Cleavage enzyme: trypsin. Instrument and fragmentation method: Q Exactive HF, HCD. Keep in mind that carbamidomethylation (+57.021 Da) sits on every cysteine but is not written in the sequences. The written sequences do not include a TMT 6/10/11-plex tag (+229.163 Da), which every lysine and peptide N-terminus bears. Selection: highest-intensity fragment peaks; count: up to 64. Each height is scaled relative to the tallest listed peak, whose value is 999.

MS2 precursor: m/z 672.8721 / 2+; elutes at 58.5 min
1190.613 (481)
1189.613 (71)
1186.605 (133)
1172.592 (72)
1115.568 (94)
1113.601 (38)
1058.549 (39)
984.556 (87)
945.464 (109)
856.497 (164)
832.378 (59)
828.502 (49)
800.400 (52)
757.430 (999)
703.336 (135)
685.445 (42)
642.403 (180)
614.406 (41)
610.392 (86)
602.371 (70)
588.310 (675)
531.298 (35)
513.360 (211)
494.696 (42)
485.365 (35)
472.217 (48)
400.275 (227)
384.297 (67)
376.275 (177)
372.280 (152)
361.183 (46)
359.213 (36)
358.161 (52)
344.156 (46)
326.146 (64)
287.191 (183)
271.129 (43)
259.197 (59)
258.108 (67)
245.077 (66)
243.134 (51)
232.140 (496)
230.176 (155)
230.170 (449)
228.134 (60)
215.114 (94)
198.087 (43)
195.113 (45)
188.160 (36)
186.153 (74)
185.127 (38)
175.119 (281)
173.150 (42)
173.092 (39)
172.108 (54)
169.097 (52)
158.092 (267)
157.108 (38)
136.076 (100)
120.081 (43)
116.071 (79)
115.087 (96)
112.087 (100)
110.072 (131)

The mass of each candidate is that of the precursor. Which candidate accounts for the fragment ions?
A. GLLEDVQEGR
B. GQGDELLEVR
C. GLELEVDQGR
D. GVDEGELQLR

The answer is GLLEDVQEGR, option A. Counting the matched b and y ions gives 16 for A, 3 for B, 9 for C and 3 for D.

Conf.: high, 99%
Identified fragments: 112.087 (imm R-NH3), 157.108 (y1-H2O), 158.092 (y1-NH3), 175.119 (y1), 215.114 (y2-NH3), 228.134 (internal VQ), 230.170 (cleaved tag), 232.140 (y2), 243.134 (internal LE), 245.077 (internal ED), 258.108 (internal QE), 259.197 (a1), 287.191 (b1), 344.156 (y3-NH3), 358.161 (internal LED), 361.183 (y3), 372.280 (a2), 400.275 (b2), 472.217 (y4-NH3), 485.365 (a3), 513.360 (b3), 588.310 (y5), 614.406 (a4), 642.403 (b4), 703.336 (y6), 757.430 (b5), 828.502 (a6), 832.378 (y7), 856.497 (b6), 945.464 (y8), 984.556 (b7), 1058.549 (y9), 1113.601 (b8)